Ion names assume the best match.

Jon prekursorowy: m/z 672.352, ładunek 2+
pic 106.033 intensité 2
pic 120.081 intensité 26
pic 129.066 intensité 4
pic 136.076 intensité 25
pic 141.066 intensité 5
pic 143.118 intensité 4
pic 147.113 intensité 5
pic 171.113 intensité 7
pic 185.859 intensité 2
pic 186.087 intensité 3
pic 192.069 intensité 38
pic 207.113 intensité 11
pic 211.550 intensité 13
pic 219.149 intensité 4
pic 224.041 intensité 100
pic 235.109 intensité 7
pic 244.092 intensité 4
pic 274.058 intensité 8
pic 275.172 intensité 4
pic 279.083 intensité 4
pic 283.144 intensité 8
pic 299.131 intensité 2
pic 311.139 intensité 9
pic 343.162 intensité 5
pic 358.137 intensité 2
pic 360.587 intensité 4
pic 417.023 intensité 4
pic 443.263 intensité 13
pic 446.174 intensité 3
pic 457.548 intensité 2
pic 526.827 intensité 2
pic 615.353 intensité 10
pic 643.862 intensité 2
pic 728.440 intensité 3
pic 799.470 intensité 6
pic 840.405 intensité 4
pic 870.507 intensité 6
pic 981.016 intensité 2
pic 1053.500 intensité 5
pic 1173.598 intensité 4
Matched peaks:
- 147.113: y1 +K
- 275.172: y3 +AG
- 443.263: y5 +PA
- 615.353: y7 +TA
- 799.470: y9 +AI
- 870.507: y10 +A
- 1173.598: y13 +GDM
- 171.113: b2 +VA
- 343.162: b4 +GD
- 143.118: a2
Best match: VAGDMAAITAPAAGK (confidence 99%)
Mods: none
Molecular formula: C57H98N16O19S
Theoretical neutral mass: 1342.6915 Da
Explained intensity: 17%
Cleavages seen: 8 of 14
Protein match: Putative efflux system component YhbJ (yhbJ, O31593)
Protein positions: 53-67
Measured neutral mass: 1342.689 Da
Order not shown by the fragments: V1-A2, G3-D4, A7-I8, T9-A10, P11-A12, A13-G14

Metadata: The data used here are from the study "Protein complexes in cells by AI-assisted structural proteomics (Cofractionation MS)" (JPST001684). The sample was sourced from Bacillus subtilis subsp. subtilis str. 168. Sample details: strain: 168. Proteins were proteolysed with trypsin. The instrument used was Q Exactive.